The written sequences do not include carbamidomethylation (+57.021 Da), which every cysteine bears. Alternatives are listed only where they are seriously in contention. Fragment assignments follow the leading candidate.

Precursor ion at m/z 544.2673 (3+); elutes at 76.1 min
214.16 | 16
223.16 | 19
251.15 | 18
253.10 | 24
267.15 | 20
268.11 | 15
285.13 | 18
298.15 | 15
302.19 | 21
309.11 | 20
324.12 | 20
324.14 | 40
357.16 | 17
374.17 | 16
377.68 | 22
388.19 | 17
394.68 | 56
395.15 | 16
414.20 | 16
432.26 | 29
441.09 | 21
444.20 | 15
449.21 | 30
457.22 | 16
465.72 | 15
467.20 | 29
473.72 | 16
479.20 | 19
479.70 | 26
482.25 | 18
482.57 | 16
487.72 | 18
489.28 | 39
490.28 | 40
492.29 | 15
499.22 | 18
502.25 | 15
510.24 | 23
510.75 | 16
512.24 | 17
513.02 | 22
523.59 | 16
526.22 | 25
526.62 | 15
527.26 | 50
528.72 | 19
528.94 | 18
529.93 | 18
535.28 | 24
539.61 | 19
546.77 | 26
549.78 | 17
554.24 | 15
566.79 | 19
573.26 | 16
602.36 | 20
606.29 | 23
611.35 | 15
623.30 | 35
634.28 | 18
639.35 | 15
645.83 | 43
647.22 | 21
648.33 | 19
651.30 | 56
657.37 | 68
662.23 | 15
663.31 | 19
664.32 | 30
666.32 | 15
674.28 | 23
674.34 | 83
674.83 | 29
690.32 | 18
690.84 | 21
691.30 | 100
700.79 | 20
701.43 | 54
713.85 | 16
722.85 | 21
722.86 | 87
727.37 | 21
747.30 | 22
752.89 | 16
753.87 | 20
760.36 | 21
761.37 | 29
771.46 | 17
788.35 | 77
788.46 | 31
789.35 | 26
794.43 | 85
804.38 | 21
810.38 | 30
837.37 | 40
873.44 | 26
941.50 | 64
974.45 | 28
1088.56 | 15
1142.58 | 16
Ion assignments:
* 657.37 = y_6
* 794.43 = y_7
* 941.50 = y_8
* 1088.56 = y_9
* 645.83 = y_11^2
* 674.34 = y_12^2
* 722.86 = y_13^2
* 482.25 = y_13^3
* 690.32 = b_6
* 837.37 = b_7
* 974.45 = b_8
* 487.72 = b_8^2
* 527.26 = y_5-17
* 639.35 = y_6-18
* 1142.58 = y_10-17
* 713.85 = y_13-18^2
* 357.16 = int PGMA
* 651.30 = int PGMAFF
Putative peptide: WPGMAFFHIPGTNR 0.99
Explained intensity: 28%
Observed mass: 1629.780 Da
Stretches of unproven order: M4-A5, I9-R14

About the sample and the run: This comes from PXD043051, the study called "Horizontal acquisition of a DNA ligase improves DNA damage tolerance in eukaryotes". Organism of origin: Adineta vaga. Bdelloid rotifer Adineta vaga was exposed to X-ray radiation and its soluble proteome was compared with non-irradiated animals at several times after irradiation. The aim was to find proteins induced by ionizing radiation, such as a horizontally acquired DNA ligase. Recorded for this sample: material: whole animal soluble protein extract. The digestion used trypsin. The mass spectrometer was timsTOF Pro.